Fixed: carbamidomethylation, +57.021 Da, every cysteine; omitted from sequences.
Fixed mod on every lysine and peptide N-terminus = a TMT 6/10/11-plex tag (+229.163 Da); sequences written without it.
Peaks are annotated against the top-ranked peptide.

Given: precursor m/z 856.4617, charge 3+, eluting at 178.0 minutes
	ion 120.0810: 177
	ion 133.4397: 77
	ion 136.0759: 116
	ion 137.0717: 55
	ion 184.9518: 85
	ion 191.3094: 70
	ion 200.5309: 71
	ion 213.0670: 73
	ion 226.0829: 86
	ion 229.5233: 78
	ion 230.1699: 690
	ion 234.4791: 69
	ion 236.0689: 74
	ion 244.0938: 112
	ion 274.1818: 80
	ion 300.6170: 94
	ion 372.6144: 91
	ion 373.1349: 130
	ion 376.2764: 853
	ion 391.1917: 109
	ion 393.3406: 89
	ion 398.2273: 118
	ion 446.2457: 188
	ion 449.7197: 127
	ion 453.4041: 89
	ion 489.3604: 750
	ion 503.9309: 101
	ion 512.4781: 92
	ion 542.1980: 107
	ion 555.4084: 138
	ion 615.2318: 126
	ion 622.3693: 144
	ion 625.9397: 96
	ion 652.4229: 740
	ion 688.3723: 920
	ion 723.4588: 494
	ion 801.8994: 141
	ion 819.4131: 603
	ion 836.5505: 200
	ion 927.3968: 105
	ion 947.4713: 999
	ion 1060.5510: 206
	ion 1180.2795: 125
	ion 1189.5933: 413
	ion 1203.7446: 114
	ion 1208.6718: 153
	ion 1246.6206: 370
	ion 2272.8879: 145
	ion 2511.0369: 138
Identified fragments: 376.2764: y1, 489.3604: y2, 652.4229: y3, 723.4588: y4, 836.5505: y5, 1208.6718: y8, 446.2457: b2, 688.3723: b4, 819.4131: b5, 947.4713: b6, 1060.5510: b7, 1189.5933: b8, 1246.6206: b9, 226.0829: NE-H2O internal, 244.0938: NE internal, 373.1349: NEE internal, 136.0759: immonium Y, 230.1699: intact tag
Proposed sequence: TDLEMQIEGLNEELAYLK, probability 99%
Precursor error: +1.0 ppm
Share of listed intensity explained: 71%
Species: Homo sapiens
Order not shown by the fragments: T1-D2, L3-E4, N11-E13

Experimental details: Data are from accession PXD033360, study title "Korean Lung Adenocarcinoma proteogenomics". The sample was sourced from Homo sapiens. Conditions of this sample: material: lung tissue; clinical group: never-smoker lung adenocarcinoma without EGFR or ALK alteration; extract: tryptic peptides, high-pH reversed-phase fraction, global proteome; fraction: 5. Protein cleavage by trypsin. Fragment spectra were generated by HCD and measured on Q Exactive.